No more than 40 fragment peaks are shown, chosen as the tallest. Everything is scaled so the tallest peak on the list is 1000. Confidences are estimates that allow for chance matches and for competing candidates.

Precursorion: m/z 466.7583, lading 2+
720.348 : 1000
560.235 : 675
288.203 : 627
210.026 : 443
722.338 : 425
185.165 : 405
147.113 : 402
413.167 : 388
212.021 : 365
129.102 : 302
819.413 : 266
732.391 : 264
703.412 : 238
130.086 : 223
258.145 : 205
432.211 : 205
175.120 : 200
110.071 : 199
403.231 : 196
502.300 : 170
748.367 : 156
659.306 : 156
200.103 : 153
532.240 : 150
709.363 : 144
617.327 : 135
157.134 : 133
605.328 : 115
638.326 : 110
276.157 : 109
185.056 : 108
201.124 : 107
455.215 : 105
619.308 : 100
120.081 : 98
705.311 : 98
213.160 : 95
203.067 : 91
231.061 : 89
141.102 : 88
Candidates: {"LVDETSIR": 0.98}
PTMs: none | Theoretical neutral mass: 931.4975 Da | Precursor error: +4.9 ppm | Intensity explained: 28% | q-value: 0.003 | Protein match: Dystonin (Dst, Q91ZU6) | Location: 2771-2778 | Taxon: Mus musculus | Measured neutral mass: 931.502 Da
Interpreted peaks:
720.348 : 1000 (y6)
560.235 : 675 (none)
288.203 : 627 (y2)
210.026 : 443 (none)
722.338 : 425 (none)
185.165 : 405 (a2)
147.113 : 402 (none)
413.167 : 388 (none)
212.021 : 365 (none)
129.102 : 302 (none)
819.413 : 266 (y7)
732.391 : 264 (none)
703.412 : 238 (none)
130.086 : 223 (none)
258.145 : 205 (none)
432.211 : 205 (none)
175.120 : 200 (y1)
110.071 : 199 (none)
403.231 : 196 (none)
502.300 : 170 (none)
748.367 : 156 (none)
659.306 : 156 (none)
200.103 : 153 (none)
532.240 : 150 (none)
709.363 : 144 (none)
617.327 : 135 (none)
157.134 : 133 (none)
605.328 : 115 (y5)
638.326 : 110 (none)
276.157 : 109 (none)
185.056 : 108 (none)
201.124 : 107 (none)
455.215 : 105 (none)
619.308 : 100 (none)
120.081 : 98 (none)
705.311 : 98 (none)
213.160 : 95 (b2)
203.067 : 91 (none)
231.061 : 89 (none)
141.102 : 88 (none)

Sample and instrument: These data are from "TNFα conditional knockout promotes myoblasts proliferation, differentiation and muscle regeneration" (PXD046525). Sample organism: Mus musculus. Recorded for this sample: material: primary myoblasts; genotype: floxed control (Tnf flox); time: 2 days differentiation; extract: nuclear protein fraction. Protein digestion was performed with trypsin. Measured on Orbitrap Exploris 480 (HCD).